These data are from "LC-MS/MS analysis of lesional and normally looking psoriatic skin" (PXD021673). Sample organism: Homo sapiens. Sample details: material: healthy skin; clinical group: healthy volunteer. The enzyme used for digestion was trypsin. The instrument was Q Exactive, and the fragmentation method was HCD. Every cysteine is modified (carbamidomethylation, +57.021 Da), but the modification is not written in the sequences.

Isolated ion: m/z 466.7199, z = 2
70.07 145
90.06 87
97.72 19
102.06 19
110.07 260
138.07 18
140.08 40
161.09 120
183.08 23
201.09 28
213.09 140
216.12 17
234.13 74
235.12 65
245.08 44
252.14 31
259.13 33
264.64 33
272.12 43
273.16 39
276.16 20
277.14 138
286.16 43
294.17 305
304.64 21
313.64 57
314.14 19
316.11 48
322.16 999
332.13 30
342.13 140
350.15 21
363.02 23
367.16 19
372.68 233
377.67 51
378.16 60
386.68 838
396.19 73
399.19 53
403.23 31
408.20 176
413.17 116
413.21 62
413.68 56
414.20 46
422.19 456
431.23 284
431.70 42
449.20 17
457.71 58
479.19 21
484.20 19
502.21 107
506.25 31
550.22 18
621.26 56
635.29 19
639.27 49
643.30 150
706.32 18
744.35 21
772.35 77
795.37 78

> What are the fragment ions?
P immonium 70.07, y1 90.06, E immonium 102.06, H immonium 110.07, y2 161.09, int EA-H2O 183.08, int EA 201.09, int PD 213.09, int HP 235.12, int DE 245.08, b4(2+) 264.64, y3-H2O 272.12, b2-H2O 276.16, b2-NH3 277.14, b2 294.17, b5-NH3(2+) 313.64, int DEA 316.11, b5(2+) 322.16, int PDE 342.13, int HPD 350.15, b6-H2O(2+) 377.67, b6-NH3(2+) 378.16, b6(2+) 386.68, a3 403.23, int PDEA 413.17, b3-H2O 413.21, b7-NH3(2+) 413.68, b3-NH3 414.20, b7(2+) 422.19, b3 431.23, precursor-H2O(2+) 457.71, int HPDE 479.19, y5-H2O 484.20, y5 502.21, int RHPD 506.25, y6-H2O 621.26, y6 639.27, b5 643.30, a6 744.35, b6 772.35, y7 795.37

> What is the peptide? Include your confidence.
* HRHPDEAA (0.99)

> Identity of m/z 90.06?
The ion observed at m/z 90.06 is y1. It represents the last residue (A), charge 1+.